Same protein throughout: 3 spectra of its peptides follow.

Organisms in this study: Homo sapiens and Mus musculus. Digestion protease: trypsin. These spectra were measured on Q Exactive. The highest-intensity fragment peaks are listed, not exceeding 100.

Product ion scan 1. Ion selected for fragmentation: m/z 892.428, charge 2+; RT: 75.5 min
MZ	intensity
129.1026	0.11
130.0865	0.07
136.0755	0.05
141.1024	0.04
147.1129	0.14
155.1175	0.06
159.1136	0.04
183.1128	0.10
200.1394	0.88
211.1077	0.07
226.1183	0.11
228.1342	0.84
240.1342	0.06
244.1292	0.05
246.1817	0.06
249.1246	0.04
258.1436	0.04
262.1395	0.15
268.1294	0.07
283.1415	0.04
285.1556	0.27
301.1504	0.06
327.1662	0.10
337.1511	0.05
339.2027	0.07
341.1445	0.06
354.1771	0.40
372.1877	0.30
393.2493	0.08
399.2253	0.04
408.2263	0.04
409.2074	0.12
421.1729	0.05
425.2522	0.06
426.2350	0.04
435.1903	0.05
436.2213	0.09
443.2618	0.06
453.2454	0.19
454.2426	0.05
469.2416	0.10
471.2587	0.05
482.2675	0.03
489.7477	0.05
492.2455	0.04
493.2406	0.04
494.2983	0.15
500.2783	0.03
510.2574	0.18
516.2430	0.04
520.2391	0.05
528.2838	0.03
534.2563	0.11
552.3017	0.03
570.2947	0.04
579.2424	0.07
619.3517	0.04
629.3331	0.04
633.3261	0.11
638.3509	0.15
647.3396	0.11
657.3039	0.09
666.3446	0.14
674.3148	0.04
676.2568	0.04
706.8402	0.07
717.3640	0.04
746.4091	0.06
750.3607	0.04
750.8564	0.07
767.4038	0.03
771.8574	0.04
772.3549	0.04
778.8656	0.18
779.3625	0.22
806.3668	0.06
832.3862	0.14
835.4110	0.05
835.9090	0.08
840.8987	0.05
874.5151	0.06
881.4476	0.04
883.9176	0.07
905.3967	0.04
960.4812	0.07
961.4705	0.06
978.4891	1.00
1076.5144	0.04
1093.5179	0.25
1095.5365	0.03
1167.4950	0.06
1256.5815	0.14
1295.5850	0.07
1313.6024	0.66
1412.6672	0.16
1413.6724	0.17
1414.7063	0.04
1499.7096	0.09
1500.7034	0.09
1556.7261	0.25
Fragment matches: y1-H2O+ (129.10), y1-NH3+ (130.09), imm. Y (136.08), y1+ (147.11), a2+ (200.14), b2-NH3+ (211.11), b2+ (228.13), int EK-H2O (240.13), y2-H2O+ (244.13), int TF (249.12), int EK (258.14), y2+ (262.14), b3-NH3+ (268.13), b3+ (285.16), int GSVG (301.15), int PNE (341.14), b4-H2O+ (354.18), b4+ (372.19), y3+ (409.21), int VGYD (435.19), a5+ (443.26), b5-H2O+ (453.25), int PNEK (469.24), b5+ (471.26), y8++ (489.75), y4-H2O+ (492.25), y4+ (510.26), b6+ (528.28), y5+ (638.35), y11++ (657.30), b7-NH3+ (674.31), y12++ (706.84), y13++ (750.36), y6+ (767.40), y14++ (778.87), y14++ 13C (779.36), b8+ (806.37), y15++ (835.41), y15++ 13C (835.91), y7+ (881.45), prec-NH3++ (883.92), y8-H2O+ (960.48), y8-NH3+ (961.47), y8+ (978.49), y9+ (1093.52), y10+ (1256.58), y11-H2O+ (1295.59), y11+ (1313.60), y12+ (1412.67), y12+ 13C (1413.67), y13+ (1499.71), y13+ 13C (1500.70), y14+ (1556.73)
Possible peptides:
1. NLGSVGYDPNEKTFDK: confident

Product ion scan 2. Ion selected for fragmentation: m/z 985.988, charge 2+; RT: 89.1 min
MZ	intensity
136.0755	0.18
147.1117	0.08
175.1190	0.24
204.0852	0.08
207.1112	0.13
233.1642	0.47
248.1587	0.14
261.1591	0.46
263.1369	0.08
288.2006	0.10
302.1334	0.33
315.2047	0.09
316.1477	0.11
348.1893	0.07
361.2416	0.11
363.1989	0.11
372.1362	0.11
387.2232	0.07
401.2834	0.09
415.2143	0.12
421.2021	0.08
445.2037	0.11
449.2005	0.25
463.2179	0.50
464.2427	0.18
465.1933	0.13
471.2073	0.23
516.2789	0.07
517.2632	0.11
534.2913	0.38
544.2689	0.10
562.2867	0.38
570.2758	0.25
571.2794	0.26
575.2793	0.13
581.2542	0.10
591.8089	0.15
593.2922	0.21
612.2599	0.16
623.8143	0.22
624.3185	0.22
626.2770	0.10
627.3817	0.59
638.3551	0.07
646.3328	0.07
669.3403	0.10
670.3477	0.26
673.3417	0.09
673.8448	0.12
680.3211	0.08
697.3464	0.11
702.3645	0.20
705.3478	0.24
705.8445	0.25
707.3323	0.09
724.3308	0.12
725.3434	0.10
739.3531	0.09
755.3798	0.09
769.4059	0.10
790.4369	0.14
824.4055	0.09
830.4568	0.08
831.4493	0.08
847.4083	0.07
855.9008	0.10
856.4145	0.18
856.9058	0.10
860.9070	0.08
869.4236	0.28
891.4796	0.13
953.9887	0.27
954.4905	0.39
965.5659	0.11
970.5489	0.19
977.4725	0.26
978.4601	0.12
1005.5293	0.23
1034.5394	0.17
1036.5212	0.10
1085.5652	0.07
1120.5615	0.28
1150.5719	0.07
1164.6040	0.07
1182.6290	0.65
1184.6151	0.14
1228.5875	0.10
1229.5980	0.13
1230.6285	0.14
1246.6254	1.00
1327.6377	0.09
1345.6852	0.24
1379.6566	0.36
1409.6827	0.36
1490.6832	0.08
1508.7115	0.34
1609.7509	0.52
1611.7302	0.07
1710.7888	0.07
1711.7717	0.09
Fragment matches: imm. Y (136.08), y1+ (147.11), a2+ (233.16), y2+ (248.16), b2+ (261.16), int SDV (302.13), int LSD (316.15), b3+ (348.19), y3+ (361.24), int LSDV (415.21), b4-H2O+ (445.20), b4+ (463.22), int SDVY (465.19), a5+ (534.29), b5-H2O+ (544.27), b5+ (562.29), y10++ (575.28), y11++ (623.81), y11++ 13C (624.32), y6-CH4SO+ (638.36), y12-CH4SO++ (673.34), y12-CH4SO++ 13C (673.84), y6+ (702.36), y12++ (705.35), y12++ 13C (705.84), b6-H2O+ (707.33), b6+ (725.34), y7+ (830.46), y15-NH3++ (847.41), y15++ (855.90), prec-CH4SO++ (953.99), prec-CH4SO++ 13C (954.49), y9-CH4SO+ (970.55), prec-NH3++ (977.47), y9+ (1034.54), y10-CH4SO+ (1085.57), y11-CH4SO+ (1182.63), y11-NH3+ (1229.60), y11+ (1246.63), y12-CH4SO+ (1345.69), y12+ (1409.68), y15+ (1710.79)
Possible peptides:
1. FLSDVYPDGFKGHM[+15.9949]LTK: confident

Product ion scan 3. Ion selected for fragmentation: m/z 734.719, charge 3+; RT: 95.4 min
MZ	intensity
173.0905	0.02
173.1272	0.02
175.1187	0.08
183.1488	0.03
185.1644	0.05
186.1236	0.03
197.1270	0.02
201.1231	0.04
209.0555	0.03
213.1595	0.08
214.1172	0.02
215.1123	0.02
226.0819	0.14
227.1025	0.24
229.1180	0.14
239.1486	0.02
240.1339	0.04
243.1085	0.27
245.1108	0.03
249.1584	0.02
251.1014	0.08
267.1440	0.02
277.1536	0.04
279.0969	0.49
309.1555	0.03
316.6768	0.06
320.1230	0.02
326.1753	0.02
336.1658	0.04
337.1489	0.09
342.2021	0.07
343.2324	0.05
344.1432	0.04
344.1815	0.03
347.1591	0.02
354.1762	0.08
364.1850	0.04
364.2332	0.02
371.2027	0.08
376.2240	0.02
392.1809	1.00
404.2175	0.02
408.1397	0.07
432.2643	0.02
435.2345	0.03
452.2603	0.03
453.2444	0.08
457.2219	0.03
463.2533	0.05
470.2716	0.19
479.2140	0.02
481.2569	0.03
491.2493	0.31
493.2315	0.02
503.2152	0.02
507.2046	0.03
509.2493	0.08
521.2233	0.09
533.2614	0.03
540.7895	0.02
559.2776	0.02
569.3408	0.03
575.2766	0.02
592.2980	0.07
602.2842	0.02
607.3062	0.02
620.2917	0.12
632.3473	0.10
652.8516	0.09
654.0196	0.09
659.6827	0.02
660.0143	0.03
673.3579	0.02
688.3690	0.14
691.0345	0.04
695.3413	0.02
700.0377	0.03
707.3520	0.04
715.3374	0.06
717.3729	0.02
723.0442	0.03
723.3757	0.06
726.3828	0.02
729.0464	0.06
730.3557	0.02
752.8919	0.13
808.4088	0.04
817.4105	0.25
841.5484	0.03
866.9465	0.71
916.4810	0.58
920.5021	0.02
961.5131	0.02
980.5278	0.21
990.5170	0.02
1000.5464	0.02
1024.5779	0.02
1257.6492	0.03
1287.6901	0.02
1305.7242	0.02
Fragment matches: int SI-CO (173.13), y1+ (175.12), int SI (201.12), a2+ (215.11), b2-NH3+ (226.08), int VE (229.12), b2+ (243.11), y5++ (316.68), b3-NH3+ (354.18), b3+ (371.20), y3+ (432.26), b4-H2O+ (452.26), b4-NH3+ (453.24), b4+ (470.27), b10-NH3++ (533.26), b5+ (569.34), y5+ (632.35), y11++ (652.85), y17+++ (654.02), int PSIFLD (673.36), y12++ (688.37), prec-NH3+++ (729.05), y13++ (752.89), y14-H2O++ (808.41), y14++ (817.41), y15++ (866.95), y16++ (916.48), y17++ (980.53)
Possible peptides:
1. NQKVVEEAPSIFLDAETRR: confident

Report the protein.
Propionyl-CoA carboxylase alpha chain, mitochondrial (PCCA, P05165, Homo sapiens).

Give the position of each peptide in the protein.
NLGSVGYDPNEKTFDK (50-65), NQKVVEEAPSIFLDAETRR (296-314), FLSDVYPDGFKGHMLTK (503-519).

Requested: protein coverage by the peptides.
That is 52 of 728 residues, so 7%.